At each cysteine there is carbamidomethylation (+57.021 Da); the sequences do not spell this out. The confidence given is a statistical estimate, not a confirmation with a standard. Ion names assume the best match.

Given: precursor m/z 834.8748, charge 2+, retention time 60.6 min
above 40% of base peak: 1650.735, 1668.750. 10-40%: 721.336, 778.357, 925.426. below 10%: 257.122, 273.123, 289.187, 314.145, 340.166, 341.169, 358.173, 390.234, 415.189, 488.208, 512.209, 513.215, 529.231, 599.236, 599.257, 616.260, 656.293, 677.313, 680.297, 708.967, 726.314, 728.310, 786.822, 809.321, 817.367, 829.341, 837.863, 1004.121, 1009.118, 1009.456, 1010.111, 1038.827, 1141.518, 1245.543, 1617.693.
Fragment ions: 289.187 y3 | 390.234 y4 | 677.313 y7 | 778.357 y8 | 925.426 y9 | 656.293 y13++ | 257.122 b2 | 358.173 b3 | 415.189 b4 | 529.231 b5 | 616.260 b6 | 340.166 b3-H2O | 512.209 b5-NH3 | 599.236 b6-NH3 | 726.314 b7-H2O | 1668.750 precursor
Leading candidate: QQTGNSQFTGDDTAAK, probability 99%
PTMs: none; Theoretical neutral mass: 1667.7387 Da; From protein: Starch-binding associating with outer membrane (SAMN05444388_102377, A0A1M5J402); Location: 323-338; Neutral mass: 1667.735 Da; Specificity: one end was not made by the enzyme; Stretches of unproven order: G10-D12, A14-K16

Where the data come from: Source species: Flavobacterium johnsoniae. The sample: medium: CYE medium. The digesting enzyme was trypsin. For these measurements the instrument was timsTOF Pro.